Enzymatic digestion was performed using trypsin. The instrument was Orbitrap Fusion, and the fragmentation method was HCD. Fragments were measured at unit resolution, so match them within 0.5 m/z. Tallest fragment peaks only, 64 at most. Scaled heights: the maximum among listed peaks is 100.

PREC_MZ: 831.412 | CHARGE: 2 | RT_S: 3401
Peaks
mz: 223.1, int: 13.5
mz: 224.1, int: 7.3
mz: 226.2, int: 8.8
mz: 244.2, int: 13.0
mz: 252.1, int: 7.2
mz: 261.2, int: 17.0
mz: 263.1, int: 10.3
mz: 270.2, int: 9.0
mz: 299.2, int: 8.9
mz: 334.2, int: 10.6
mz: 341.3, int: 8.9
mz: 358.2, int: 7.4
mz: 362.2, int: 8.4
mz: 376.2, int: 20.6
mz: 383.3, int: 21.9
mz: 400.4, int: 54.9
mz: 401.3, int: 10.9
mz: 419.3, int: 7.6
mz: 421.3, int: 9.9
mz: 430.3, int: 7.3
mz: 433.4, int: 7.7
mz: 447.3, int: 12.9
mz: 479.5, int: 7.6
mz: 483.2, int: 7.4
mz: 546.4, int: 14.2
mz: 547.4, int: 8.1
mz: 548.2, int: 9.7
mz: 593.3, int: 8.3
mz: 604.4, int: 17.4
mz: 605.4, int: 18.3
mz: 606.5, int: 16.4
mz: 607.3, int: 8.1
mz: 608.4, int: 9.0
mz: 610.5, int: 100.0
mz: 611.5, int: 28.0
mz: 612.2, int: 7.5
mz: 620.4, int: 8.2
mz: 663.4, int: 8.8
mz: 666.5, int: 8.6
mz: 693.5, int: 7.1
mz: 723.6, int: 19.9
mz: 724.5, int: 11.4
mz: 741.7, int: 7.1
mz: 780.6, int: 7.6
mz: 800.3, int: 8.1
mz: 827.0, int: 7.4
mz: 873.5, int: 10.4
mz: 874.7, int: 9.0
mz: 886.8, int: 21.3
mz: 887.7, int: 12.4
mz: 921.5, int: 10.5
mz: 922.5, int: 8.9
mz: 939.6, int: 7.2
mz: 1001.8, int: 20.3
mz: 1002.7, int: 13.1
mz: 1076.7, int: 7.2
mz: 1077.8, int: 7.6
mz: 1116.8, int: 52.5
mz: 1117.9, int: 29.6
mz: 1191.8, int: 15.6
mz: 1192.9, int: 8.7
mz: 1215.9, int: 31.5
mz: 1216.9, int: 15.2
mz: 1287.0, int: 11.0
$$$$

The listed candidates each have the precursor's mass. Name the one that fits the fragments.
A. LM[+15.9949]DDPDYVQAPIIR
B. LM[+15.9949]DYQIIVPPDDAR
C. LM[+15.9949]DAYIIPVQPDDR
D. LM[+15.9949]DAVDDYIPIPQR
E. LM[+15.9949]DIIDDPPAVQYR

Chosen: D (LM[+15.9949]DAVDDYIPIPQR). Series b and y, matched ions: 4 for A, 4 for B, 9 for C, 14 for D and 3 for E.

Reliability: very strong
Fragment matches:
ion	m/z
b2	261.2
b3-H2O	358.2
b3	376.2
y3-NH3	383.3
y3	400.4
y3 M+1	401.3
a4	419.3
b4-NH3	430.3
b4	447.3
b5	546.4
y10++	608.4
y5	610.5
y5 M+1	611.5
y6	723.6
y6 M+1	724.5
y7	886.8
y7 M+1	887.7
b8-H2O	921.5
b8	939.6
y8	1001.8
y8 M+1	1002.7
y9	1116.8
y9 M+1	1117.9
y10	1215.9
y10 M+1	1216.9
y11	1287.0